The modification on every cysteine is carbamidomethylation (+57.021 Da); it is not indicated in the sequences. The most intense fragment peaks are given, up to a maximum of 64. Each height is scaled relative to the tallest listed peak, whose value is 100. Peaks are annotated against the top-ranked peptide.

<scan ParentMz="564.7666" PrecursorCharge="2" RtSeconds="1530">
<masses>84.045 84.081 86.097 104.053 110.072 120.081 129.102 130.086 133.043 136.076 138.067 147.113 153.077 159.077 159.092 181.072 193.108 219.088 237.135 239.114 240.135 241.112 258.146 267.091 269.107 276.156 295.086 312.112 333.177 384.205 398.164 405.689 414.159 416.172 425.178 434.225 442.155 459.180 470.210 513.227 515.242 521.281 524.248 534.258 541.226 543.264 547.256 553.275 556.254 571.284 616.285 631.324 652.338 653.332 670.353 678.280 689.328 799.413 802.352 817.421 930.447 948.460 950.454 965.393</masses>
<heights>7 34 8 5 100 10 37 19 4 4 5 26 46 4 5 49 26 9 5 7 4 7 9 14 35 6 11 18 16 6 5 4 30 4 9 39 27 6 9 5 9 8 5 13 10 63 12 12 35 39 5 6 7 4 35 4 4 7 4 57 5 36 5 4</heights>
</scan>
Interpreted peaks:
y1 +K 147.11
y2 +E 276.16
y3 +G 333.18
y4 +T 434.23
y5 +H 571.28
y6 +V 670.35
y7 +F 817.42
y8 +M 948.46
b1 +(+43.01)-H 181.07
b2 +M 312.11
b3 +F 459.18
y1-H2O 129.10
y1-NH3 130.09
y2-H2O 258.15
y5-H2O 553.28
y6-H2O 652.34
y6-NH3 653.33
y7-H2O 799.41
y8-H2O 930.45
a1 153.08
precursor-NH3++ 556.25
int(TG) 159.08
int(VH) 237.14
int(HT) 239.11
int(FVH) 384.21
int(HTGE) 425.18
int(MFVH) 515.24
immonium E-H2O 84.05
immonium K-NH3 84.08
immonium M 104.05
immonium H 110.07
immonium F 120.08
Candidates:
#1 (+43.01)-HMFVHTGEK [99%]
Mods: carbamylation on the N-terminus; Formula: C49H73N15O14S; Error: +0.4 ppm; Explained intensity: 66%; Backbone bonds with an ion: 8 of 8; Source protein: Zinc finger and BTB domain-containing protein 20 (ZBTB20, Q9HC78); Species: Homo sapiens; Residues the ladder does not order: none

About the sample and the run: Species: Homo sapiens. Conditions of this sample: strain: U2OS; treatment: hydroxyurea; time: 24 h; extract: His10-SUMO-2 conjugate purification (denaturing). Proteins were cut into peptides with trypsin. The peptide ions were fragmented by HCD.